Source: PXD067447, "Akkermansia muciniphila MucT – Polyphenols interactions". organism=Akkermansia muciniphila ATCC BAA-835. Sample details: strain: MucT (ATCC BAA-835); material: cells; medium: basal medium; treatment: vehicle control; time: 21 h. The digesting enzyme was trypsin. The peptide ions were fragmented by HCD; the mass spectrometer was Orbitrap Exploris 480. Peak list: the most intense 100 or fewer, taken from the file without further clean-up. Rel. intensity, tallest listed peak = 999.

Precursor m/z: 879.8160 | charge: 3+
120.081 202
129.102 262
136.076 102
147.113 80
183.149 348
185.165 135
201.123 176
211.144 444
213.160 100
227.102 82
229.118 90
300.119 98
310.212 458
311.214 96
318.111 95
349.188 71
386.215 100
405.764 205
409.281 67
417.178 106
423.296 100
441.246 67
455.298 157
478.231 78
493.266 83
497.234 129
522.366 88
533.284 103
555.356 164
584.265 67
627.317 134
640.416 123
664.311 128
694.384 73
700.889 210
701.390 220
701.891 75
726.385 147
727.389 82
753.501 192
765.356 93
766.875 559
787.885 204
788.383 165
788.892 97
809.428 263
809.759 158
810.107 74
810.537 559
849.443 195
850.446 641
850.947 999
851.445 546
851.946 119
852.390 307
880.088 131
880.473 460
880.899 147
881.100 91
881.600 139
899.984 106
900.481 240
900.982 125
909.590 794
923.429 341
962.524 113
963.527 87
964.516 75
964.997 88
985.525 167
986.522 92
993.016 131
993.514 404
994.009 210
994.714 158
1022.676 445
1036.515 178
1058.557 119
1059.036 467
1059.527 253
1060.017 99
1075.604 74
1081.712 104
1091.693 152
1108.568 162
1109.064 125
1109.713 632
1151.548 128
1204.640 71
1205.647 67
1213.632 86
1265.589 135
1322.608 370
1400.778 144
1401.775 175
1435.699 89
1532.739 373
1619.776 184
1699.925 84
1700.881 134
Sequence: VLPLVMGEVPSDPVEILGMKFPNR (very likely, 90%)
PTMs: none
Elemental formula: C120H197N29O33S2
Cleavages seen: 15 of 23
Protein's organism: Akkermansia muciniphila
Order not fixed by the main ion series: V1-L2, P10-D12, P13-V14, G18-K20, P22-R24
Assignments: 120.081 [immonium F], 185.165 [a2], 213.160 [b2], 310.212 [b3], 311.214 [b3+i], 386.215 [y3], 423.296 [b4], 522.366 [b5], 533.284 [y4], 700.889 [y12(2+)], 701.390 [y12(2+)+i], 701.891 [y12(2+)+2i], 849.443 [y7], 850.446 [y15(2+)], 850.947 [y15(2+)+i], 851.445 [y15(2+)+2i], 851.946 [y15(2+)+3i], 899.984 [y16(2+)], 962.524 [y8], 963.527 [y8+i], 964.516 [y17(2+)], 993.016 [y18(2+)], 1075.604 [y9], 1204.640 [y10], 1205.647 [y10+i], 1400.778 [y12], 1401.775 [y12+i]